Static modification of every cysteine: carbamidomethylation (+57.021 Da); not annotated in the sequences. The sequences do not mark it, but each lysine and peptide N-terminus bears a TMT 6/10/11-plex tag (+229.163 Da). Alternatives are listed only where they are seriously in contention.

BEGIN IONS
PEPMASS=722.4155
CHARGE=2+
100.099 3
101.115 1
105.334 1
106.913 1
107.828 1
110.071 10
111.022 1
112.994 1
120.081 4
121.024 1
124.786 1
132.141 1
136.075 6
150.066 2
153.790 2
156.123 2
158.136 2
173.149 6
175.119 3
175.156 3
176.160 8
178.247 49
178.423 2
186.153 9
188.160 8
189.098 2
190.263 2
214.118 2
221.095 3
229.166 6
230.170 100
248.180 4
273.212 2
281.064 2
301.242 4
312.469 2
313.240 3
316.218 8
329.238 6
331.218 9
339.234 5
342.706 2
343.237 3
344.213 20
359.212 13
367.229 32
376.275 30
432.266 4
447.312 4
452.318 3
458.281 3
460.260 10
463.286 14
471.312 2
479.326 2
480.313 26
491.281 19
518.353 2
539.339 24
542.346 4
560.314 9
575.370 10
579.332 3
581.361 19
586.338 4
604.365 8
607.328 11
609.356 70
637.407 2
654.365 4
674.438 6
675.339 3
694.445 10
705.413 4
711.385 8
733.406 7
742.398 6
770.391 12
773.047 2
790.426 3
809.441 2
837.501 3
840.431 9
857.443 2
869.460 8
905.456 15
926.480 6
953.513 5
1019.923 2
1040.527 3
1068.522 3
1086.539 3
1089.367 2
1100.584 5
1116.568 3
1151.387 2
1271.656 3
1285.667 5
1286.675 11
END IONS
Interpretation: ETFYVGAAK, 0.99
Precursor mass error: -0.7 ppm; Backbone bonds with an ion: 8 of 8; From protein: Fas apoptotic inhibitory molecule 1 (FAIM, Q9NVQ4); Organism: Homo sapiens; Neutral mass: 1442.816 Da
Peaks accounted for: {"imm. F": 120.081, "imm. Y": 136.075, "whole tag": 230.170, "a1": 331.218, "b1": 359.212, "y1": 376.275, "a2": 432.266, "y2": 447.312, "b2": 460.260, "y3": 518.353, "y4": 575.370, "a3": 579.332, "b3": 607.328, "y5": 674.438, "a4": 742.398, "b4": 770.391, "y6": 837.501, "b5": 869.460, "b6": 926.480}

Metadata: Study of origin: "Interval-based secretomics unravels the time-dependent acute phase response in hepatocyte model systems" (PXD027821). Material from Homo sapiens was analysed. The sample: material: secretome (cell culture supernatant). Enzymatic digestion was performed using trypsin. The peptides were measured on Q Exactive.